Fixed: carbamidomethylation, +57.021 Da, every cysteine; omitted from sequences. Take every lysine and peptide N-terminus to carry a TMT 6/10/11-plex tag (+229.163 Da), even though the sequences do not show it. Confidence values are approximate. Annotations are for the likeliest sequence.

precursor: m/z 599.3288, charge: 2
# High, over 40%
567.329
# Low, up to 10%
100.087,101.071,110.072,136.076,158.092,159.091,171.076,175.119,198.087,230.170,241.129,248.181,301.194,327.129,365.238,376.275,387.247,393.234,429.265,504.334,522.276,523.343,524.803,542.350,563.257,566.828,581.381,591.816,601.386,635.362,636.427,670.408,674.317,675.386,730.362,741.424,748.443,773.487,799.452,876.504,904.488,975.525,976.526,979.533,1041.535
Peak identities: [(175.12, "y1 +R"), (393.23, "b1 +Y"), (522.28, "b2 +E"), (635.36, "b3 +L"), (748.44, "b4 +I"), (876.50, "b5 +Q"), (158.09, "y1-NH3"), (741.42, "y6-CH4SO"), (365.24, "a1"), (567.33, "p-CH4SO 2+"), (101.07, "Imm-Q"), (136.08, "Imm-Y"), (230.17, "tag ion")]
Shortlist:
* YELIQM(+15.99)R (90%)
PTMs: oxidation on M6 | Chemical formula: C50[13C]4H89N12[15N]O15S | Calculated mass: 1196.6426 Da | Precursor error: +0.3 ppm | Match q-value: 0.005 | Precursor neutral mass: 1196.643 Da

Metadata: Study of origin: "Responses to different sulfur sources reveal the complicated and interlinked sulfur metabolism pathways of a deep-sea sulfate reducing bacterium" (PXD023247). The biological material was derived from Oceanidesulfovibrio marinus. Sample details: run type: fraction series; strain: CS1; material: cells. Proteolytic enzyme: trypsin. Run on Q Exactive Plus, fragmented with HCD.